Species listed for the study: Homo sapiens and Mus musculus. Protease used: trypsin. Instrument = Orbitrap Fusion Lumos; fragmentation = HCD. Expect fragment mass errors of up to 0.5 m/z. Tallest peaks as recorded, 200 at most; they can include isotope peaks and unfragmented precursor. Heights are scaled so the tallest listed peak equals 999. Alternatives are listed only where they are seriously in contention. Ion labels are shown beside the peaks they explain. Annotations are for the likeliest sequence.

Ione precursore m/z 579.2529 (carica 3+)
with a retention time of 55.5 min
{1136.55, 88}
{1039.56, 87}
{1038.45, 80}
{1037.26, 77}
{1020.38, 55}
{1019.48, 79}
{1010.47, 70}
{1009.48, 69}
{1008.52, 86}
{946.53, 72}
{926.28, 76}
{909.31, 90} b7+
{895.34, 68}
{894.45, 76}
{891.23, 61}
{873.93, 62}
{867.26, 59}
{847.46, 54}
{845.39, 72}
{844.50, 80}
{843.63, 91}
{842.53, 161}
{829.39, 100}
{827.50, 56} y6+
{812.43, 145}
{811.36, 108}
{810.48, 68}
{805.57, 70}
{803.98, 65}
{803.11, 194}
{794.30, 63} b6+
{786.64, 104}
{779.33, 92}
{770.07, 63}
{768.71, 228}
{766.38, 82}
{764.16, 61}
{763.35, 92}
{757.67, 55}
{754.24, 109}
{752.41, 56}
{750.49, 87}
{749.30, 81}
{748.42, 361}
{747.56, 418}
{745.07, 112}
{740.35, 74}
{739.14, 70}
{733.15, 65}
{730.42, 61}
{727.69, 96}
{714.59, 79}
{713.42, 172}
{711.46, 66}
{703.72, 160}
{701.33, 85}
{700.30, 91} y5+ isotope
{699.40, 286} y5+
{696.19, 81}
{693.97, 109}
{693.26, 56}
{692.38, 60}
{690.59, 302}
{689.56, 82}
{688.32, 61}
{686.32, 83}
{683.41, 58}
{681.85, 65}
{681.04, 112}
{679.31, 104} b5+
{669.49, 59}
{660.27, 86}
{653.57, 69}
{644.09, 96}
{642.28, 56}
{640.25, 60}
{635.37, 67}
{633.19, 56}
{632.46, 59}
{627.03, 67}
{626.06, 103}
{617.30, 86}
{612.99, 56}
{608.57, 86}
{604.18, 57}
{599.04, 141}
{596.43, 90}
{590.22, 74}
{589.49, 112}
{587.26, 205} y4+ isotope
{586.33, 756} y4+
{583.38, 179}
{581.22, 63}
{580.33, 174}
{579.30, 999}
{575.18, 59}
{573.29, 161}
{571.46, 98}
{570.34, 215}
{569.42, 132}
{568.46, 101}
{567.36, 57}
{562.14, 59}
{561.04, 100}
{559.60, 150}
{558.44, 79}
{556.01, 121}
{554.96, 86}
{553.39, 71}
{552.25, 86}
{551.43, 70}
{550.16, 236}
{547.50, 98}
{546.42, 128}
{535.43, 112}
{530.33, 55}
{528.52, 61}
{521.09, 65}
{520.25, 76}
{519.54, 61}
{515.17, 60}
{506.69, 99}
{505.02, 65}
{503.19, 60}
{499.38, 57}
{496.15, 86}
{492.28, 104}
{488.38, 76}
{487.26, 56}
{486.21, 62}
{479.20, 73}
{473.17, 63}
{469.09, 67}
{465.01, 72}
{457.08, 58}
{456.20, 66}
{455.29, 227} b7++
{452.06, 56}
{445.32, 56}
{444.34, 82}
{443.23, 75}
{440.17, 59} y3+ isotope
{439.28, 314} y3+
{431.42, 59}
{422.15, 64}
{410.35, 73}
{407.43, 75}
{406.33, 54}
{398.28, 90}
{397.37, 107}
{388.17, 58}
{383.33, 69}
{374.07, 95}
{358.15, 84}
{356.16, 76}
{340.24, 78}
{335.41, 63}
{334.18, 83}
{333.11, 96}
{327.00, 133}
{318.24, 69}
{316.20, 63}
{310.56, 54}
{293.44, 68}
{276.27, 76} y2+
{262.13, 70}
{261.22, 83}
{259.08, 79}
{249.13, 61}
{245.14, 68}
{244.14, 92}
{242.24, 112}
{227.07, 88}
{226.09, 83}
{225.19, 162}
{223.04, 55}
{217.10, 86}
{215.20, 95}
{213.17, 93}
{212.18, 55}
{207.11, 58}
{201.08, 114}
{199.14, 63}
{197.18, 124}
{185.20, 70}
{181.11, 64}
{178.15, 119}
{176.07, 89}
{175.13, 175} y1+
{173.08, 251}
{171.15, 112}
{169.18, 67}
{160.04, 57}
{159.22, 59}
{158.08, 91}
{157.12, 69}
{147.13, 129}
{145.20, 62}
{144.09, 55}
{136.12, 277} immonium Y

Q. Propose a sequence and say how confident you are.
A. (+42.01)-YKDDDDDQLFYTR, probability 90%

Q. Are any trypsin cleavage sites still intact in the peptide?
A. 1, namely after K2.

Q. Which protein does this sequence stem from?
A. Multifunctional procollagen lysine hydroxylase and glycosyltransferase LH3 (PLOD3, O60568, Homo sapiens), residues 185 to 197.